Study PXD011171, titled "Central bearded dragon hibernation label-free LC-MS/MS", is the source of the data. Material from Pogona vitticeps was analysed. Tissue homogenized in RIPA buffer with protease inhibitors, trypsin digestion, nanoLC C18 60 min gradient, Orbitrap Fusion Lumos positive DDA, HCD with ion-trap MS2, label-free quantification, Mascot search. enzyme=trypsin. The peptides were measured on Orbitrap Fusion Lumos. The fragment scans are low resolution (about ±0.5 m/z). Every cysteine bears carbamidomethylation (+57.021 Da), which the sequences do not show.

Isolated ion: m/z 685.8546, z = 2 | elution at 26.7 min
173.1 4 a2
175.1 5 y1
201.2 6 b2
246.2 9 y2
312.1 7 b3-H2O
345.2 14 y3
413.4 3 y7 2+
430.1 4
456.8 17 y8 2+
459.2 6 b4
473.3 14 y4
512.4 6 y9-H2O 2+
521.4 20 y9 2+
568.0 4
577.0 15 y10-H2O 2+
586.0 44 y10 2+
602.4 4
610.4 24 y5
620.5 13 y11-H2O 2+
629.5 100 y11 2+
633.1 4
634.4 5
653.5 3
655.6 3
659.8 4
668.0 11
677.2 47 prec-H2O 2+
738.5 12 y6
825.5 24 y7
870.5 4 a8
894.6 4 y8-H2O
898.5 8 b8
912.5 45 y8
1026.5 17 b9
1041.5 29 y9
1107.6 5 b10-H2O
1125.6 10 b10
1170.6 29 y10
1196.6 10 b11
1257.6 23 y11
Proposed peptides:
- ISEESSQHKVAR	very high, 99%
PTMs: none; Molecular formula: C56H95N19O21; Error: -0.3 ppm; Share of listed intensity explained: 93%; Bonds covered: 11 of 11; From protein: Spectrin beta chain (SPTB, A0ABM5F7S3); Species: Pogona vitticeps; Neutral mass: 1369.695 Da; Order taken from the database: none